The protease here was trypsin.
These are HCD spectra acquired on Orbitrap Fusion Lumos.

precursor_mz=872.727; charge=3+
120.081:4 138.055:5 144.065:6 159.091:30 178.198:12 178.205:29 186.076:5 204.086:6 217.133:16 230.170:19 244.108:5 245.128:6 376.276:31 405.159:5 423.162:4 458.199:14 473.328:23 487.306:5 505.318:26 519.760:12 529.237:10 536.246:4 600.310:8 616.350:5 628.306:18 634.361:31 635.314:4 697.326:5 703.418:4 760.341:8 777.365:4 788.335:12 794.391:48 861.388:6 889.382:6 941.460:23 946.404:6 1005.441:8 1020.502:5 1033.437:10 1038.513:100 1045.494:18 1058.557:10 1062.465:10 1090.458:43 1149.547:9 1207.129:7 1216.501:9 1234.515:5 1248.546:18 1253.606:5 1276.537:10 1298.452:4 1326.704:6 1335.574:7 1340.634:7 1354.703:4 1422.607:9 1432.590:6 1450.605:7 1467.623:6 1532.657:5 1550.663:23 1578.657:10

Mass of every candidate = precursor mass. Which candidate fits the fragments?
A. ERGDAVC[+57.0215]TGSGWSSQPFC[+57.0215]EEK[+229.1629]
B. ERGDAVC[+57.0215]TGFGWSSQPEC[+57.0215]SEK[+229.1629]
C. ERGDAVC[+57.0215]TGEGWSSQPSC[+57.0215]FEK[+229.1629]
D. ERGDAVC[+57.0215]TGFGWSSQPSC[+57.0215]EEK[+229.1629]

Best fit: A
b and y ion matches: 20 for A, 8 for B, 8 for C and 10 for D.

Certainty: 98%
Identified fragments:
y1 376.276
y2 505.318
y3 634.361
y4 794.391
y5 941.460
y6 1038.513
y6++ 519.760
y8 1253.606
y9 1340.634
b4 458.199
b5 529.237
b6 628.306
b7 788.335
b8 889.382
b9 946.404
b10 1033.437
b11 1090.458
b12 1276.537
b14 1450.605
b15 1578.657
y2-H2O 487.306
y3-H2O 616.350
y4-NH3 777.365
y6-H2O 1020.502
y7-NH3 1149.547
b14-H2O 1432.590
a6 600.310
a7 760.341
a8 861.388
a10 1005.441
a11 1062.465
a12 1248.546
a14 1422.607
a15 1550.663
internal-PF-CO 217.133
internal-GW 244.108
internal-PF 245.128
internal-PFC[+57.0215] 405.159
imm. F 120.081
imm. W 159.091
cleaved tag 230.170